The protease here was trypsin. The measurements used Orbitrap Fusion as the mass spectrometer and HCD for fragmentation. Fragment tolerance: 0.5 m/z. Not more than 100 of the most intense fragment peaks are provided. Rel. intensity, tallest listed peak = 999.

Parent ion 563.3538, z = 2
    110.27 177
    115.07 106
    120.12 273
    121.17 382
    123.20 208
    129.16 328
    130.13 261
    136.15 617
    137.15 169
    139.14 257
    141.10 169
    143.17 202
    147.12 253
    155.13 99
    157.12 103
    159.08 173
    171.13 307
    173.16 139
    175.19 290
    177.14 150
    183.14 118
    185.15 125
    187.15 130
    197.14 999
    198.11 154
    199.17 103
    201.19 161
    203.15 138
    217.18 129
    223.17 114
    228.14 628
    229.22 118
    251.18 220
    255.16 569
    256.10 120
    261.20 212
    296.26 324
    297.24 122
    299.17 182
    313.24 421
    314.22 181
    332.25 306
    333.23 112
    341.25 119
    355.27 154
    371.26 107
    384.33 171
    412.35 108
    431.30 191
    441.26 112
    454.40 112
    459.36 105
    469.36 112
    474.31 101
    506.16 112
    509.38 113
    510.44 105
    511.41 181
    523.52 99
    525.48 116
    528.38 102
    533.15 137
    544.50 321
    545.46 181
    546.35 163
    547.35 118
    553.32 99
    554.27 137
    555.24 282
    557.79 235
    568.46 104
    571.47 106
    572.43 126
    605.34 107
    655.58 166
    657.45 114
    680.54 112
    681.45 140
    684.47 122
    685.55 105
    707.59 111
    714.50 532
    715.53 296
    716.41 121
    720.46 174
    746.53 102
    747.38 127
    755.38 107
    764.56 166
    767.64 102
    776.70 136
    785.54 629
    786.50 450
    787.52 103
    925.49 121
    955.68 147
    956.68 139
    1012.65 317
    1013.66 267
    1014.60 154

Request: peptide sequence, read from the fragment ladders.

The 2+ precursor at m/z 563.3538 corresponds to a neutral mass of 1124.693 Da.

Beginning at water plus a proton (19.018), read the y ions from the C-terminus:
y1 147.12: +128.10 = K/Q
y2 261.20: +114.08 = N
y3 332.25: +71.05 = A
y4 431.30: +99.05 = V
y5 544.50: +113.20 = L/I
y6 657.45: +112.95 = L/I
y7 714.50: +57.05 = G
y8 785.54: +71.04 = A
y10 955.68: +170.14 = a gap, perhaps A + V, or G + L/I
y11 1012.65: +56.97 = G
What remains between the final y ion and the whole peptide (MH+)? 113.05 = L/I

The b ions, taken from the N-terminus, build up from a proton (1.007):
b2 171.13: +170.12 = a gap, perhaps A + V, or G + L/I
b3 228.14: +57.01 = G
b4 341.25: +113.11 = L/I
b5 412.35: +71.10 = A
b6 469.36: +57.01 = G

The matched peptide reads LGGLAGLLVANK and has a calculated mass of 1124.692 Da. Telling L from I or K from Q takes more than these masses.

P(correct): 0.99
Annotated peaks: y1-H2O = 129.16, a2 = 143.17, y1 = 147.12, b2 = 171.13, b3 = 228.14, y2 = 261.20, a4 = 313.24, y3 = 332.25, b4 = 341.25, a5 = 384.33, b5 = 412.35, y4 = 431.30, b6 = 469.36, y5 = 544.50, y6 = 657.45, y7 = 714.50, y7 iso1 = 715.53, y8 = 785.54, y10 = 955.68, y11 = 1012.65